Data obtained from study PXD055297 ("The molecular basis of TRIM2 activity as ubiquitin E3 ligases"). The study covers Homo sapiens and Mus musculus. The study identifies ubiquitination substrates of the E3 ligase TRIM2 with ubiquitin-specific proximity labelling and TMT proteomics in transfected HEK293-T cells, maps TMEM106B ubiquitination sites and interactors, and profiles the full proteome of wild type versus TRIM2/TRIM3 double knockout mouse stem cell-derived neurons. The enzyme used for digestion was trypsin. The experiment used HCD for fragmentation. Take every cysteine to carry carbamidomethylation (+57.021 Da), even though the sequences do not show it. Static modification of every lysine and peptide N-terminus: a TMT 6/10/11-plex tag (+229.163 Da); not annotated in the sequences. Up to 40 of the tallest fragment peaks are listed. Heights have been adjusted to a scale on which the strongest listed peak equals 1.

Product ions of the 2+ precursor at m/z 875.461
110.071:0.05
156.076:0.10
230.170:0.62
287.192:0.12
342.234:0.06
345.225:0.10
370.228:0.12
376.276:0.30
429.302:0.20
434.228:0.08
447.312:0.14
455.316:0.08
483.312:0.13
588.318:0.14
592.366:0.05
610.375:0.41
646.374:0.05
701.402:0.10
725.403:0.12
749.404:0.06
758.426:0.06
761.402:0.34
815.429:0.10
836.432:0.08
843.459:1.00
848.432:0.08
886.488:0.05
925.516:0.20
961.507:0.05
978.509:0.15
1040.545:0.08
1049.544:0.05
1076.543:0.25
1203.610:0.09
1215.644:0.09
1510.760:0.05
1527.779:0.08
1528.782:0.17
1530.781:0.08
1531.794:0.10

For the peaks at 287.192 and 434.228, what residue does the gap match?
Gap: 147.036 | Match: methionine (M) with oxidation | Residue mass: 147.035

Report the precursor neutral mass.
Neutral mass: 1748.907 Da; formula: (m/z − 1.00728) × 2.

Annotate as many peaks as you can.
y1 = 376.276; y2 = 447.312; y3 = 610.375; y4 = 725.403; y6 = 925.516; y7 = 1040.545; y8 = 1203.610; b1 = 287.192; b2 = 434.228; y2-H2O = 429.302; y3-H2O = 592.366; b2-CH4SO = 370.228; b3-CH4SO = 483.312; b4-CH4SO = 646.374; b5-CH4SO = 761.402; b6-CH4SO = 848.432; b8-CH4SO = 1076.543; precursor-CH4SO++ = 843.459; tag ion = 230.170

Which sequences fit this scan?
GM[+15.9949]IYDSLDYAK
Certainty: 0.99

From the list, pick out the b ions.
b1 and b2.

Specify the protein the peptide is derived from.
Small ribosomal subunit protein eS24 (RPS24, P62847, Homo sapiens), residues 73 to 83; it is shared, with other genes numbering 1.